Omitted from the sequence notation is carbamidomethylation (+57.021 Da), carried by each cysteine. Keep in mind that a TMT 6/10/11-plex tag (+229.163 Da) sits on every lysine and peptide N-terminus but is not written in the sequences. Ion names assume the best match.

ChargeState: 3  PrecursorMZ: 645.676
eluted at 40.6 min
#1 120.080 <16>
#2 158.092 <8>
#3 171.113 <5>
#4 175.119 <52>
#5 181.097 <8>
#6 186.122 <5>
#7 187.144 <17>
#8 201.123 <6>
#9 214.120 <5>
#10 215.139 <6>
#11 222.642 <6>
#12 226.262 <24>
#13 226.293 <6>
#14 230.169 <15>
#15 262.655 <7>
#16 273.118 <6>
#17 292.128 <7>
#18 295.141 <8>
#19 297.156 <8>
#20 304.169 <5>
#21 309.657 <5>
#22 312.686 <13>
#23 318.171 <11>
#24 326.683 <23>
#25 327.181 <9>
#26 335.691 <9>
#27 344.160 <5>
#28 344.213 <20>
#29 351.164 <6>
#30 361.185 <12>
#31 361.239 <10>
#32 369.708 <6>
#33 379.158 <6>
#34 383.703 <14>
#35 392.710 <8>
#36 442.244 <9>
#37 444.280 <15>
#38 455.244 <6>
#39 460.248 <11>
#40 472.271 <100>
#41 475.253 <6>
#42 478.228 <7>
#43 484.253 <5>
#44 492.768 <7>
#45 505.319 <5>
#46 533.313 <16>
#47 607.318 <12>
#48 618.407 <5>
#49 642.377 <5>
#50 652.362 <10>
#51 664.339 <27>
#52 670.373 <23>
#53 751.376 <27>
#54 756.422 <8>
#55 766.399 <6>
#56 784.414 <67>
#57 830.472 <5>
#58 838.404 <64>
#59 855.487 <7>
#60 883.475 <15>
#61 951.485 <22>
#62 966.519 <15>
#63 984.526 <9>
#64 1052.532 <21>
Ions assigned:
y1 +R: 175.12
y3 +AD: 361.19
y3++: 181.10
y4 +V: 460.25
y5 +F: 607.32
y5++: 304.17
y6 +G: 664.34
y7 +S: 751.38
y8 +S: 838.40
y9 +L: 951.49
y10 +T: 1052.53
b1 +N: 344.21
b2 +Q: 472.27
b4 +PT: 670.37
b5 +N: 784.41
b6 +V: 883.48
b7 +T: 984.53
y1-NH3: 158.09
y2-NH3: 273.12
y3-NH3: 344.16
y4-H2O: 442.24
b2-NH3: 455.24
b4-H2O: 652.36
b5-H2O: 766.40
b7-H2O: 966.52
a2: 444.28
a4: 642.38
a5: 756.42
a6: 855.49
VA internal: 171.11
NV-CO internal: 186.12
TL-CO internal: 187.14
VT internal: 201.12
NV internal: 214.12
TL internal: 215.14
SGF internal: 292.13
SSGF internal: 379.16
imm F: 120.08
cleaved tag: 230.17
Best candidate: NQPTNVTLSSGFVADR (confident, 99%)
Elemental formula: C80[13C]4H136N23[15N]O28; Calculated mass: 1934.0060 Da; Backbone bonds with an ion: 13 of 15; From protein: Ribonucleases P/MRP protein subunit POP1 (POP1, Q99575); Location: 15-30; Organism: Homo sapiens; Neutral mass: 1934.006 Da; Order taken from the database: P3-T4, A14-D15

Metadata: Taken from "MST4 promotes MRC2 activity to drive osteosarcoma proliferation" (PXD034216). Origin (species): Homo sapiens. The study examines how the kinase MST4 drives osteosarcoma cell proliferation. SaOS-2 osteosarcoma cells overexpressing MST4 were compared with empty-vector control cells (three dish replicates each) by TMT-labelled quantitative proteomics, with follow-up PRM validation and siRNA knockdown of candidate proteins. The sample: strain: SaOS-2; material: osteosarcoma cells; tmt mix: MST4 overexpression and empty vector control, three replicates each. The digestion used trypsin. Acquisition: HCD on Orbitrap Fusion.